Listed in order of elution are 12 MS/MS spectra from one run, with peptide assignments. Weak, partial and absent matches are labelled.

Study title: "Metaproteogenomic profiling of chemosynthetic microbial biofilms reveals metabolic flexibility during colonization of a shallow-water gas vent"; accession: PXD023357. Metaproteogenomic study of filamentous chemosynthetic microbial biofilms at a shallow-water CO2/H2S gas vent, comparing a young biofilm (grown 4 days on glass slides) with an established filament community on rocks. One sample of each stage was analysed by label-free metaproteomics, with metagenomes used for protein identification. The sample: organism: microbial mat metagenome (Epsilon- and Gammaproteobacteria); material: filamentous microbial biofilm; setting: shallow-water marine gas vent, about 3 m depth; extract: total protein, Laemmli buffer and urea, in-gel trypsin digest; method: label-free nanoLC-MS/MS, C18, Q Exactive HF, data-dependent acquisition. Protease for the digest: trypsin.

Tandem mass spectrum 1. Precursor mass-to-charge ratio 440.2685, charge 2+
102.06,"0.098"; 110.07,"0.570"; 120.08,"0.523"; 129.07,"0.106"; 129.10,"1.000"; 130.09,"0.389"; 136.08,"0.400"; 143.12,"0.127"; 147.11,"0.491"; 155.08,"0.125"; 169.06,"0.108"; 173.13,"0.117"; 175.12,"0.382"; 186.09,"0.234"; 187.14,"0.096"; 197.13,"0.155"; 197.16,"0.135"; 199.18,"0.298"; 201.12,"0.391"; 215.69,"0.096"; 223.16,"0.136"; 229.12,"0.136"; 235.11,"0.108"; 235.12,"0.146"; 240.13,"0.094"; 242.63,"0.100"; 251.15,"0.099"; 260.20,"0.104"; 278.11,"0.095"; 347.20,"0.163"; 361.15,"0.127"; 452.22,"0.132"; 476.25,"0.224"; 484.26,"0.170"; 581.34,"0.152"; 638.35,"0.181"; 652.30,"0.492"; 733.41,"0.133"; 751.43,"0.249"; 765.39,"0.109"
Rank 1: KINYTLK
Confidence: low
Next best: KISYQLK - very low
The fragments do not clearly separate these candidates.
Interpreted peaks, taking the likeliest candidate: y1-H2O at 129.10; y1-NH3 at 130.09; Y immonium at 136.08; y1 at 147.11; y2 at 260.20; y5 at 638.35; y6 at 751.43

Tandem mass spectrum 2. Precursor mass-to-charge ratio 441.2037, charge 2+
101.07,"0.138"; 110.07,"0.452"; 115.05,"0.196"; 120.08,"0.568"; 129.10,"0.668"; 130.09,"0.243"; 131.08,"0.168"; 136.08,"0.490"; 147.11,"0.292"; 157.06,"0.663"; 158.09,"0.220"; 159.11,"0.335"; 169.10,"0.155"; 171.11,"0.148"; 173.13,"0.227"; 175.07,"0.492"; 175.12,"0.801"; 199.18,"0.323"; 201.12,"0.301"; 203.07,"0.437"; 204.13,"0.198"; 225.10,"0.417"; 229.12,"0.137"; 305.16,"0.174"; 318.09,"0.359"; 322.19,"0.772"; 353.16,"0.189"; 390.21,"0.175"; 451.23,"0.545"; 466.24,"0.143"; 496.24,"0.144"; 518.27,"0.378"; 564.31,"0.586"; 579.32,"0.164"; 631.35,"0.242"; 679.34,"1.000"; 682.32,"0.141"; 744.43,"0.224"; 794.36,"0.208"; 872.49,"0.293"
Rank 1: SDDLEFR
Confidence: fairly high
Next best: none in contention
Modified residues: none; Monoisotopic mass: 880.3927 Da; Mass error: +0.2 ppm
Interpreted peaks: F immonium at 120.08; y1-NH3 at 158.09; a2 at 175.07; y1 at 175.12; int(DL-CO) at 201.12; b2 at 203.07; int(DL) at 229.12; y2-NH3 at 305.16; b3 at 318.09; y2 at 322.19; y3 at 451.23; y4 at 564.31; y5 at 679.34; y6 at 794.36

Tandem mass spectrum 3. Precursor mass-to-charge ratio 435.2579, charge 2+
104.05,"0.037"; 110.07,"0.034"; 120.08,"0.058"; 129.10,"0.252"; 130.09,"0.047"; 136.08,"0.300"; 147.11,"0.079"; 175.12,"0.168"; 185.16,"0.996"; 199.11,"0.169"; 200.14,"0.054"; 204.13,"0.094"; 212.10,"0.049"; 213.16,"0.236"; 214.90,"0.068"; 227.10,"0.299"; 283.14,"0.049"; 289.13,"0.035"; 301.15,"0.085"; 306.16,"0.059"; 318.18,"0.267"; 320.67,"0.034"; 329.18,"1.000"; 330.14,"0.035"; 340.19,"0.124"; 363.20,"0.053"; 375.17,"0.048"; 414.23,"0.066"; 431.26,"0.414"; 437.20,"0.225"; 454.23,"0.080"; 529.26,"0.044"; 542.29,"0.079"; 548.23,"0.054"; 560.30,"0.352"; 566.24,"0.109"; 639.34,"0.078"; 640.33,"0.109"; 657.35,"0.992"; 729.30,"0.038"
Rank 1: VLPELNGK
Confidence: fairly high
Next best: none in contention
Modified residues: none; Monoisotopic mass: 868.5018 Da; Mass error: -0.7 ppm
Interpreted peaks: y1-H2O at 129.10; y1-NH3 at 130.09; y1 at 147.11; a2 at 185.16; int(PE-CO) at 199.11; y2 at 204.13; b2 at 213.16; int(PE) at 227.10; y3-NH3 at 301.15; y3 at 318.18; y6-NH3 2+ at 320.67; y6 2+ at 329.18; int(LPE) at 340.19; y4-NH3 at 414.23; y4 at 431.26; int(PELN) at 454.23; y5-H2O at 542.29; y5 at 560.30; y6-H2O at 639.34; y6-NH3 at 640.33; y6 at 657.35

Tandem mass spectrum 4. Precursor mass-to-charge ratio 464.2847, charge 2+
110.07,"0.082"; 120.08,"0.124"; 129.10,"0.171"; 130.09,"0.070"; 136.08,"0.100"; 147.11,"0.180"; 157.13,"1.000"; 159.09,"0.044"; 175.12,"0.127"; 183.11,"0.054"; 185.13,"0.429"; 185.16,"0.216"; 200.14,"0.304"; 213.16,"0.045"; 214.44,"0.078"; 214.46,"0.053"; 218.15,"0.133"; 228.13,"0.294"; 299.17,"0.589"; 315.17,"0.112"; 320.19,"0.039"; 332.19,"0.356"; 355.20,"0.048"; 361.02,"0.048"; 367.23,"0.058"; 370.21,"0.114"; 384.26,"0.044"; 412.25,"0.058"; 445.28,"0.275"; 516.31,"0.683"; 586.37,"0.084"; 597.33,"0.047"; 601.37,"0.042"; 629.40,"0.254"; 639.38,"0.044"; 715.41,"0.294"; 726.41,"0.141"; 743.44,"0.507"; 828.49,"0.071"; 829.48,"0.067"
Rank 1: AINIAINAK
Confidence: high
Next best: none in contention
Modified residues: none; Monoisotopic mass: 926.5549 Da; Mass error: -0.1 ppm
Interpreted peaks: y1-H2O at 129.10; y1-NH3 at 130.09; y1 at 147.11; a2 at 157.13; b2 at 185.13; y2-H2O at 200.14; y2 at 218.15; int(IN) at 228.13; b3 at 299.17; y3-NH3 at 315.17; y3 at 332.19; int(AINA) at 370.21; a4 at 384.26; b4 at 412.25; y4 at 445.28; y5 at 516.31; y6 at 629.40; y7-NH3 at 726.41; y7 at 743.44

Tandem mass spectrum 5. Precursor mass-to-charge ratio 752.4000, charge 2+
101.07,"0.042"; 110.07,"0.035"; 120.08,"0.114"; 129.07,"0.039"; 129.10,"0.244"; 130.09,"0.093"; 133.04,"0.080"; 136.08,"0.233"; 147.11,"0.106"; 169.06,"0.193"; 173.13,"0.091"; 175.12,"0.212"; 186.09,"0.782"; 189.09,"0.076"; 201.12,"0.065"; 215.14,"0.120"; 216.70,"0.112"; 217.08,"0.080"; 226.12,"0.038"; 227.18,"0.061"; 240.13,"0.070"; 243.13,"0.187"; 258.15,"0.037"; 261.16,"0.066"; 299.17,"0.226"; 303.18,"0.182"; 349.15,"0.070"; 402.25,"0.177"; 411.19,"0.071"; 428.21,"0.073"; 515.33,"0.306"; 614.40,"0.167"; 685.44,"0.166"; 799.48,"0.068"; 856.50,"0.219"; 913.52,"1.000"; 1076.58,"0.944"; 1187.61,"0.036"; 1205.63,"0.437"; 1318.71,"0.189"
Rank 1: none found

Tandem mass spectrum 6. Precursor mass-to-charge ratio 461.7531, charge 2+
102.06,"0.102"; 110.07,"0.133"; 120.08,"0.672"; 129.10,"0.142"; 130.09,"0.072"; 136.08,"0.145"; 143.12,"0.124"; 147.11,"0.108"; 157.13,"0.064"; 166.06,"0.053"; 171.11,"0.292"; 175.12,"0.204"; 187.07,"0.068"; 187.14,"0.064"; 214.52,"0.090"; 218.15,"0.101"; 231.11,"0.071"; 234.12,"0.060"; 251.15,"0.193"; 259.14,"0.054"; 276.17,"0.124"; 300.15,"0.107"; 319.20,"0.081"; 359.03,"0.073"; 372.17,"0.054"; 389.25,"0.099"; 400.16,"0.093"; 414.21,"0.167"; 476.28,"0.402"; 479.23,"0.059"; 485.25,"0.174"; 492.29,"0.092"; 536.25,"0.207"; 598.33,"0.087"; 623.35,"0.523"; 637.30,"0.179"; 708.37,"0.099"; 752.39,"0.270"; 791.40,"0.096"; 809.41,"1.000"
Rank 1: LGEFSLTR
Confidence: high
Next best: none in contention
Modified residues: none; Monoisotopic mass: 921.4920 Da; Mass error: -0.4 ppm
Interpreted peaks: E immonium at 102.06; F immonium at 120.08; a2 at 143.12; b2 at 171.11; y1 at 175.12; int(GE) at 187.07; y2-NH3 at 259.14; y2 at 276.17; b3 at 300.15; y3 at 389.25; y4 at 476.28; y5 at 623.35; y6 at 752.39; y7-H2O at 791.40; y7 at 809.41

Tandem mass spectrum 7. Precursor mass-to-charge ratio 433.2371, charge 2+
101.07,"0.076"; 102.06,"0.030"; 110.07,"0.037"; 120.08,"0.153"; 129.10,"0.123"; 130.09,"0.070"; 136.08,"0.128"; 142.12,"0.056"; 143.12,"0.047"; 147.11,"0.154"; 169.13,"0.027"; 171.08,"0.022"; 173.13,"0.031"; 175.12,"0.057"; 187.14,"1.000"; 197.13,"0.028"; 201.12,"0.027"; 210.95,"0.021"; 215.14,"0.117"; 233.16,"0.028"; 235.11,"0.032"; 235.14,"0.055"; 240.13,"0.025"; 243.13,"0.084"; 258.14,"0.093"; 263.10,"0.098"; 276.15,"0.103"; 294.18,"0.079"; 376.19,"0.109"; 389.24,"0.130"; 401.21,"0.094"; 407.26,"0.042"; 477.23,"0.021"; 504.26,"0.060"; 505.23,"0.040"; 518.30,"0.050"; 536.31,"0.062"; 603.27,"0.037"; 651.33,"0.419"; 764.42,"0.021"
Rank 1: TIFDLEK
Confidence: fairly high
Next best: none in contention
Modified residues: none; Monoisotopic mass: 864.4593 Da; Mass error: +0.4 ppm
Interpreted peaks: E immonium at 102.06; F immonium at 120.08; y1-H2O at 129.10; y1-NH3 at 130.09; y1 at 147.11; a2 at 187.14; b2-H2O at 197.13; b2 at 215.14; int(FD-CO) at 235.11; int(LE) at 243.13; y2-H2O at 258.14; int(FD) at 263.10; y2 at 276.15; int(IFD) at 376.19; y3 at 389.24; b4 at 477.23; y4 at 504.26; int(FDLE) at 505.23; y5 at 651.33; y6 at 764.42

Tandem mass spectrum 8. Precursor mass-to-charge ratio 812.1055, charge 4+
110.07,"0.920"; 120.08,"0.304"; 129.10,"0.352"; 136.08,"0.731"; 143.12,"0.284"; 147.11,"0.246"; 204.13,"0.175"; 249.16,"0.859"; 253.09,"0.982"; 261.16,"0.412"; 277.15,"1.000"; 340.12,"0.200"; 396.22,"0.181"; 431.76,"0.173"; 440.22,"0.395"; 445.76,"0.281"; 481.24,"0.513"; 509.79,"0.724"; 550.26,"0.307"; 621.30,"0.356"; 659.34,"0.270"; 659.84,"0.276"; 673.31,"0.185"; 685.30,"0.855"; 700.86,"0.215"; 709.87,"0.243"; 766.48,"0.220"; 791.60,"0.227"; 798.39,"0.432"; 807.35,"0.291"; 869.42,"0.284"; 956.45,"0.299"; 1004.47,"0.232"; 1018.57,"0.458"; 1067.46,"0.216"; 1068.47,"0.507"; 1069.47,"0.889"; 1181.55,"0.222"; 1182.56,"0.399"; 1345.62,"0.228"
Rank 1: unassigned

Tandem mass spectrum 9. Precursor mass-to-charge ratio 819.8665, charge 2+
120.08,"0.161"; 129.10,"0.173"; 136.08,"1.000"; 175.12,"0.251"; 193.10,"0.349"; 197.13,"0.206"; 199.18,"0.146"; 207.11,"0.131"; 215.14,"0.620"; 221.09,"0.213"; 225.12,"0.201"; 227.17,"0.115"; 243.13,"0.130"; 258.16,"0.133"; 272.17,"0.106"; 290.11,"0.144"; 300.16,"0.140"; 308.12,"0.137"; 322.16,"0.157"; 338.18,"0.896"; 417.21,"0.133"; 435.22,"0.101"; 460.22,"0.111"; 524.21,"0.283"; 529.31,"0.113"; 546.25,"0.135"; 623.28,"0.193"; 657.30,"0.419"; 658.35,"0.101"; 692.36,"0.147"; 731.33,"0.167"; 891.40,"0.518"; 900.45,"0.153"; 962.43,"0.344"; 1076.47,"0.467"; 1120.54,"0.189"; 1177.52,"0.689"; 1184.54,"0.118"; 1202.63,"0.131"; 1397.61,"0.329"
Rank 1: GYSFGYNNLVSDM[Oxidation]R
Confidence: fairly high
Next best: none in contention
Modified residues: oxidation on M13; Monoisotopic mass: 1637.7144 Da; Mass error: +2.5 ppm
Interpreted peaks: F immonium at 120.08; Y immonium at 136.08; y1 at 175.12; a2 at 193.10; b2 at 221.09; y2-CH4SO at 258.16; b3-H2O at 290.11; b3 at 308.12; y2 at 322.16; y4-CH4SO at 460.22; y4 at 524.21; y5 at 623.28; y11-H2O 2+ at 657.30; y8-CH4SO at 900.45; y10-CH4SO at 1120.54; y10 at 1184.54
Likely also present: EIGYTNAAYGFDYR, 2+, precursor 820.37. Ions: b2 at 243.13; b3 at 300.16; y2 at 338.18; y7 at 891.40; y8 at 962.43; y9 at 1076.47; y10 at 1177.52; y12 at 1397.61

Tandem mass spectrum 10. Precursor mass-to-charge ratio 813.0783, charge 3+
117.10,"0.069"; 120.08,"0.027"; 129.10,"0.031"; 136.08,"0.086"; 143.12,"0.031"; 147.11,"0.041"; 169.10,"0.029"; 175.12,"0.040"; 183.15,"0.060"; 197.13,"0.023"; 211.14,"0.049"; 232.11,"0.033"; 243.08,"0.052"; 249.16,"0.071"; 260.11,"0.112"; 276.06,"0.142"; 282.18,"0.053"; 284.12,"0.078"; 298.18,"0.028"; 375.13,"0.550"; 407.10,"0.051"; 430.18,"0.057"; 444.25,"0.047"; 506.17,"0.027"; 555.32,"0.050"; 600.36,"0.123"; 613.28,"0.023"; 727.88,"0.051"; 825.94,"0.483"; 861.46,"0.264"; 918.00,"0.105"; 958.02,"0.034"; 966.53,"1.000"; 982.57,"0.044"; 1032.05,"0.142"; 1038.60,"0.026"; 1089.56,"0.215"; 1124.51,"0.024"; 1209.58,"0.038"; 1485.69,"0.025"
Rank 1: no confident match

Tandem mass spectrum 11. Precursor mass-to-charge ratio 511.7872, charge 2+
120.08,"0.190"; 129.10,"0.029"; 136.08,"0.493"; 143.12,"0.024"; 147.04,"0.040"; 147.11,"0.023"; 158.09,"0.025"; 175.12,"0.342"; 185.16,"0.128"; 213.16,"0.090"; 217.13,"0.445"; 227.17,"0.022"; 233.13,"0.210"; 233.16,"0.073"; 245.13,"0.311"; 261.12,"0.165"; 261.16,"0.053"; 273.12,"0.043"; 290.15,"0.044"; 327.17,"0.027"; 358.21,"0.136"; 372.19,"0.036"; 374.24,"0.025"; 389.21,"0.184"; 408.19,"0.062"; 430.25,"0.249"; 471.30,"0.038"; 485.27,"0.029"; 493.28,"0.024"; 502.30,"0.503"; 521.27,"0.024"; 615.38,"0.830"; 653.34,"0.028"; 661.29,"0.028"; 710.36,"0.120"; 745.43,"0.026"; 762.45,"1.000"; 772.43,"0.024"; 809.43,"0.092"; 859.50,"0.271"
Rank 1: YPFLLVDR
Confidence: high
Next best: none in contention
Modified residues: none; Monoisotopic mass: 1021.5597 Da; Mass error: +0.2 ppm
Interpreted peaks: F immonium at 120.08; Y immonium at 136.08; y1-NH3 at 158.09; y1 at 175.12; int(LV-CO) at 185.16; int(LV) at 213.16; int(PF-CO) at 217.13; int(LL) at 227.17; a2 at 233.13; int(FL-CO) at 233.16; int(PF) at 245.13; b2 at 261.12; int(FL) at 261.16; y2-NH3 at 273.12; y2 at 290.15; int(PFL) at 358.21; y3-NH3 at 372.19; int(FLL) at 374.24; y3 at 389.21; b3 at 408.19; y7 2+ at 430.25; int(PFLL) at 471.30; y4-NH3 at 485.27; a4 at 493.28; y4 at 502.30; b4 at 521.27; y5 at 615.38; y6-NH3 at 745.43; y6 at 762.45; y7 at 859.50

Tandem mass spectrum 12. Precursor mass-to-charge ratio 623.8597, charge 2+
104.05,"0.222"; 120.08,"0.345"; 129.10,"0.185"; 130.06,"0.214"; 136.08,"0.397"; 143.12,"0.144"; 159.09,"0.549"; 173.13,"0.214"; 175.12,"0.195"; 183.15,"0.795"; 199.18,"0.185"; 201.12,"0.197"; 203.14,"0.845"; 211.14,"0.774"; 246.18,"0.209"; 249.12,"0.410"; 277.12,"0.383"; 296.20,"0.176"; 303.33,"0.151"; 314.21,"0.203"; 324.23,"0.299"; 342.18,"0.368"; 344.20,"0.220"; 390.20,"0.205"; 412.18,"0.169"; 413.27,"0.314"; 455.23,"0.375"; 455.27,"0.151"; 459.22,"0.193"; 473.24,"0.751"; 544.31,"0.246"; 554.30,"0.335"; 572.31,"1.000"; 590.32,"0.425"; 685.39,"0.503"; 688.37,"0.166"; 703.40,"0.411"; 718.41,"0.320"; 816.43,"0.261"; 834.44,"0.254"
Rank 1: EFITVIMPIIA
Confidence: fairly high
Next best: none in contention
Modified residues: none; Monoisotopic mass: 1245.7043 Da; Mass error: +0.5 ppm
Interpreted peaks: M immonium at 104.05; F immonium at 120.08; int(TV-CO) at 173.13; int(PI-CO) at 183.15; int(TV) at 201.12; y2 at 203.14; int(PI) at 211.14; a2 at 249.12; b2 at 277.12; int(ITV-H2O) at 296.20; int(ITV) at 314.21; int(PII) at 324.23; int(IMP) at 342.18; int(VIM) at 344.20; b3 at 390.20; y4 at 413.27; int(IMPI) at 455.27; b4-H2O at 473.24; y5 at 544.31; b5-H2O at 572.31; b5 at 590.32; b6-H2O at 685.39; b6 at 703.40; b7-H2O at 816.43; b7 at 834.44